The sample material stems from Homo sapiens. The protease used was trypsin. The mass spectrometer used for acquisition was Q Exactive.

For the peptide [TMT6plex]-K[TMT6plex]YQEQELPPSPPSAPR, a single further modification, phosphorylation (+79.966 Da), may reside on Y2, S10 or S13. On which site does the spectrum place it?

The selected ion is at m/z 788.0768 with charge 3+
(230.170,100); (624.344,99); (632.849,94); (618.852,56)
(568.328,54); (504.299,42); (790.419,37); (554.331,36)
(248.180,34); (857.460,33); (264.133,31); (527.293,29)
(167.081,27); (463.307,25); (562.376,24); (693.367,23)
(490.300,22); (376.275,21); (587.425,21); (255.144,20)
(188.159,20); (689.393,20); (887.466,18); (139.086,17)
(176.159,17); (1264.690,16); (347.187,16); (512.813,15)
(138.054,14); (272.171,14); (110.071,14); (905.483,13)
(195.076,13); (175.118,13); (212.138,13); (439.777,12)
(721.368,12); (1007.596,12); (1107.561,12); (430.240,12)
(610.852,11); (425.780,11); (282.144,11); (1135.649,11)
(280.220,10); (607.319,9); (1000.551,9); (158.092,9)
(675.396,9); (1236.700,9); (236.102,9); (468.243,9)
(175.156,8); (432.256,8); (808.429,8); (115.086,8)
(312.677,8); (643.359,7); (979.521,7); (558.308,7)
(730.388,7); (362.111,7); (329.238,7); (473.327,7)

S10 fits y6++ at 312.677, y4+ at 430.240 and y5+ at 527.293; the alternative, S13, fails to. Evidence: b4++ at 504.299, b5++ at 568.328 and b6++ at 632.849. Fits S10. Does not fit Y2. S10 carries the modification: [TMT6plex]-K[TMT6plex]YQEQELPPS[Phospho]PPSAPR.

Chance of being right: 99%
What each peak is: 230.170: intact tag, 624.344: y6+, 632.849: b6++, 568.328: b5++, 504.299: b4++, 790.419: y8-H3PO4+, 264.133: PPS-H2O internal, 527.293: y5+, 693.367: y7-H3PO4+, 587.425: b1+, 255.144: y2-NH3+, 689.393: b7++, 887.466: y9-H3PO4+, 1264.690: b6+, 347.187: y7-H3PO4++, 272.171: y2+, 175.118: y1+, 439.777: b3++, 1007.596: b4+, 430.240: y4+, 282.144: PPS internal, 1135.649: b5+, 607.319: y6-NH3+, 1000.551: y10-H3PO4+, 158.092: y1-NH3+, 1236.700: a6+, 468.243: QELP internal, 312.677: y6++, 362.111: PPS[Phospho] internal